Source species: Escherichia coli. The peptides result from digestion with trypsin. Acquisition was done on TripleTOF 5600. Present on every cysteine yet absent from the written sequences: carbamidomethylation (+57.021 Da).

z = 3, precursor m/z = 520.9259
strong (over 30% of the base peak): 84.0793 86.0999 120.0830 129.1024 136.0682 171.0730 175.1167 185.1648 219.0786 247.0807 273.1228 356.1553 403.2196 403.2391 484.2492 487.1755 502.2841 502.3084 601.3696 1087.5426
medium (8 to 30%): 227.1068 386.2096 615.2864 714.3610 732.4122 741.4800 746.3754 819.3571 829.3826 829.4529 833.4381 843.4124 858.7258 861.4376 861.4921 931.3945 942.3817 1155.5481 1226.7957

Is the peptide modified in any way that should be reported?
Modifications to report: none.

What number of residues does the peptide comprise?
Residue count: 13.

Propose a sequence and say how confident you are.
DMVKPEEMVVLDR
Chance of being right: 0.99

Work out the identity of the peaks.
y(4) = 502.3084 | y(1) = 175.1167 | y(2)-NH3 = 273.1228 | y(5) = 601.3696 | y(9) = 1087.5426 | a(2) = 219.0786 | y(3)-NH3 = 386.2096 | y(7) = 861.4376 | y(6) = 732.4122 | b(7) = 829.3826 | y(12)-H2O++ = 714.3610

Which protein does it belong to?
Isoleucine--tRNA ligase (ileS, Q8XA49), residues 674 to 686.

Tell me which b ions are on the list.
b7.

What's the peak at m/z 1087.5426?
m/z 1087.5426 is identified as y(9), representing the last 9 residues (PEEMVVLDR), charge 1+.